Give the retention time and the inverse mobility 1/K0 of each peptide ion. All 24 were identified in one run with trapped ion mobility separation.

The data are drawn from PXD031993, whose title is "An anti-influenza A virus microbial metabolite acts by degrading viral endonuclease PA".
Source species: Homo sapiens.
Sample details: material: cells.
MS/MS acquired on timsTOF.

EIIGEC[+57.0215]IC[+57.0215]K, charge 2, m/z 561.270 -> 1/K0 0.884, RT 29.8 min
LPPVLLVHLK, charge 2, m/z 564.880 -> 1/K0 0.955, RT 59.6 min
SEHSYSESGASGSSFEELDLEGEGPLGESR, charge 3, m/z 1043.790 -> 1/K0 1.022, RT 56.6 min
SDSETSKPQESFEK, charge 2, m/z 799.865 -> 1/K0 1.033, RT 10.1 min
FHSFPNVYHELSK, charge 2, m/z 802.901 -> 1/K0 1.069, RT 37.2 min
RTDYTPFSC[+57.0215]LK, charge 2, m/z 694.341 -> 1/K0 1.000, RT 37.4 min
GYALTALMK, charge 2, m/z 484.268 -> 1/K0 0.845, RT 49.5 min
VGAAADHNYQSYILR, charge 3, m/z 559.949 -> 1/K0 0.810, RT 36.2 min
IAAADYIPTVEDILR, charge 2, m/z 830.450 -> 1/K0 1.084, RT 82.8 min
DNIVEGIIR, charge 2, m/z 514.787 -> 1/K0 0.840, RT 52.5 min
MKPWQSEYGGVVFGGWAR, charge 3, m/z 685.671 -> 1/K0 0.892, RT 67.2 min
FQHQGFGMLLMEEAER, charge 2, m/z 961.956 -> 1/K0 1.180, RT 63.8 min
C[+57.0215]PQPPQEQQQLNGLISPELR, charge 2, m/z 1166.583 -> 1/K0 1.259, RT 53.7 min
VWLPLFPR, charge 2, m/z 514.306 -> 1/K0 0.858, RT 81.1 min
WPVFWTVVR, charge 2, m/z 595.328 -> 1/K0 0.902, RT 81.8 min
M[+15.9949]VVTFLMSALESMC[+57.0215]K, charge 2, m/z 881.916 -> 1/K0 1.107, RT 89.6 min
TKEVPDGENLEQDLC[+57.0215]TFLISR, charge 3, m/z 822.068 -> 1/K0 0.945, RT 80.8 min
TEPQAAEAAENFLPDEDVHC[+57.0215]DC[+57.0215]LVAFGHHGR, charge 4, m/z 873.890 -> 1/K0 1.058, RT 58.4 min
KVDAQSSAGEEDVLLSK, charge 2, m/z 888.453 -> 1/K0 1.109, RT 28.7 min
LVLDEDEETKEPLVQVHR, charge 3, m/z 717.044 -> 1/K0 0.968, RT 39.5 min
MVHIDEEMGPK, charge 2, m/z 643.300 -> 1/K0 0.951, RT 26.4 min
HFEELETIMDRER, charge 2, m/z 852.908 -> 1/K0 1.130, RT 45.4 min
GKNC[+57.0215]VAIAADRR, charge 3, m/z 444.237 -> 1/K0 0.779, RT 7.9 min
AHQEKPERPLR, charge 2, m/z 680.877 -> 1/K0 0.961, RT 6.7 min